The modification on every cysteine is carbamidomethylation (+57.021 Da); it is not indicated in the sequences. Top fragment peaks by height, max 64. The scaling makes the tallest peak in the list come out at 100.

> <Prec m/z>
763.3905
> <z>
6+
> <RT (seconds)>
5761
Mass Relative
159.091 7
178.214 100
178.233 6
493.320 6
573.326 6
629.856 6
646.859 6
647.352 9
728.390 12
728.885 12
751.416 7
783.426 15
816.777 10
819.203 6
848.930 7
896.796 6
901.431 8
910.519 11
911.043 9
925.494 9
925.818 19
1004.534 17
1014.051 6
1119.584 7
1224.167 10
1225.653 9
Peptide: KNPFHLELALEYWCPTEPLQTPTIMGSYLGVAHQRPPQR [tentative]
Matched peaks:
159.091 immonium W
573.326 y10++
629.856 y11++
646.859 b11++
728.390 b12++
728.885 b12++ iso1
783.426 y14++
848.930 y15++
901.431 b14++
925.494 y25+++
1004.534 y18++
1224.167 y22++

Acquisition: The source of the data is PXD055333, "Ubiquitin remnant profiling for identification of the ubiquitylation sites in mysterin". The sample derives from Homo sapiens. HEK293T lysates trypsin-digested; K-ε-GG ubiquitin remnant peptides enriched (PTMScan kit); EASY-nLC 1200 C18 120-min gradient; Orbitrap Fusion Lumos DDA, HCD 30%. Experimental condition: strain: HEK293T; material: cells; genotype: mysterin RING finger and RZ finger mutant (H4014N/H4509A) overexpression; extract: K-ε-GG ubiquitin remnant peptide enrichment. Protease used: trypsin. Run on Orbitrap Fusion Lumos, fragmented with HCD.